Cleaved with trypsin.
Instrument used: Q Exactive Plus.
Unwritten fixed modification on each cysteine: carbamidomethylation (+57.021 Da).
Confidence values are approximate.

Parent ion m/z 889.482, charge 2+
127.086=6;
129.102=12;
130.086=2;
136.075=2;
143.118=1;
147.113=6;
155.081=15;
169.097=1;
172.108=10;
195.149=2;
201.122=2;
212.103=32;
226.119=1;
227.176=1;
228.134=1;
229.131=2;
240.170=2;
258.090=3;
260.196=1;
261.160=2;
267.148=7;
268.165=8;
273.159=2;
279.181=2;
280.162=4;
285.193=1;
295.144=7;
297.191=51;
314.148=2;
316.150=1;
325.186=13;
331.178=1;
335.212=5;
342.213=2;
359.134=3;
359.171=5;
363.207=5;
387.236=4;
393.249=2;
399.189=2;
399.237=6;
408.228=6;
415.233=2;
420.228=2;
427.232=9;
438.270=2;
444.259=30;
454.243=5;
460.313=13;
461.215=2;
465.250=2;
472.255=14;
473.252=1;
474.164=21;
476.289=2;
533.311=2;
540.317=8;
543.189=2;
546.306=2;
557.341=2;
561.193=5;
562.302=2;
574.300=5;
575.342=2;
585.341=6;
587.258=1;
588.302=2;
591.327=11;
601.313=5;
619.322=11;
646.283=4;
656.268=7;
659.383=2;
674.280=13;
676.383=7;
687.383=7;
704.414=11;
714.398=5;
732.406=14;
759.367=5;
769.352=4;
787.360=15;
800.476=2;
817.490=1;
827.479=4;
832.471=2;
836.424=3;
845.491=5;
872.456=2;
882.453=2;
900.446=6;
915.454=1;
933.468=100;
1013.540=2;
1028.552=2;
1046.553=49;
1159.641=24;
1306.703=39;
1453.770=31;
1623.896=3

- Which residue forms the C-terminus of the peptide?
  K = lysine.

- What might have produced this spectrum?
  GPGLFFILPCTDSLIK (99%)

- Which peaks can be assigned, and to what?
  a2+ 127.086, y1-H2O+ 129.102, y1-NH3+ 130.086, y1+ 147.113, b2+ 155.081, internal SL 201.122, b3+ 212.103, internal IL 227.176, internal PC 258.090, y2+ 260.196, internal LF 261.160, internal FF-CO 267.148, internal PGL 268.165, internal FF 295.144, a4+ 297.191, internal DSL 316.150, b4+ 325.186, internal LFF 408.228, internal PGLF 415.233, a5+ 444.259, b5-H2O+ 454.243, y4+ 460.313, internal GLFF 465.250, b5+ 472.255, internal PCTD 474.164, internal PCTDS 561.193, internal PGLFF 562.302, y5+ 575.342, a6+ 591.327, b6-H2O+ 601.313, b6+ 619.322, internal PCTDSL 674.280, y6+ 676.383, a7+ 704.414, b7-H2O+ 714.398, b7+ 732.406, b8-H2O+ 827.479, y7+ 836.424, b8+ 845.491, y8-H2O+ 915.454, y8+ 933.468, y9-H2O+ 1028.552, y9+ 1046.553, y10+ 1159.641, y11+ 1306.703, y12+ 1453.770